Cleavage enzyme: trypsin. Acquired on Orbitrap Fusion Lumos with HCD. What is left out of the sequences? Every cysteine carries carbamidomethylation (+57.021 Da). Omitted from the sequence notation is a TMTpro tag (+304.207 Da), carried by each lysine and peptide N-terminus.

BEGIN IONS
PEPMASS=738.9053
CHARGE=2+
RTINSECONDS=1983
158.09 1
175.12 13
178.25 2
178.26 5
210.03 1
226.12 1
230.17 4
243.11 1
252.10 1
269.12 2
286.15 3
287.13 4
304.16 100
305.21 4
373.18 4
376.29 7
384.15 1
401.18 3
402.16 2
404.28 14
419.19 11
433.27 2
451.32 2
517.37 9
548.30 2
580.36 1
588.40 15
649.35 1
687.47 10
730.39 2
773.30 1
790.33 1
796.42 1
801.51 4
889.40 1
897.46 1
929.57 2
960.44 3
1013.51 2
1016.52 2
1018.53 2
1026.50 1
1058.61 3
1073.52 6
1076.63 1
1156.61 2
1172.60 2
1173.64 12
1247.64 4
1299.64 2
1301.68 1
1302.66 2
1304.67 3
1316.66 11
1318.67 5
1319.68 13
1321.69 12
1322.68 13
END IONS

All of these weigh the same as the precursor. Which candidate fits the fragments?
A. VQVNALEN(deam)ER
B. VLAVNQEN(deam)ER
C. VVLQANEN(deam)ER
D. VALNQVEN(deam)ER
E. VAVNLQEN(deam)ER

The answer is B.

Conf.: near certain
Peak assignments:
175.12 → y_1
304.16 → y_2
419.19 → y_3
790.33 → y_6
889.40 → y_7
960.44 → y_8
1073.52 → y_9
404.28 → b_1
517.37 → b_2
588.40 → b_3
687.47 → b_4
801.51 → b_5
929.57 → b_6
1058.61 → b_7
1173.64 → b_8
158.09 → y_1-NH3
286.15 → y_2-H2O
287.13 → y_2-NH3
401.18 → y_3-H2O
402.16 → y_3-NH3
773.30 → y_6-NH3
1156.61 → b_8-NH3
376.29 → a_1
730.39 → parent-NH3 2+
243.11 → int(NQ)
305.21 → cleaved tag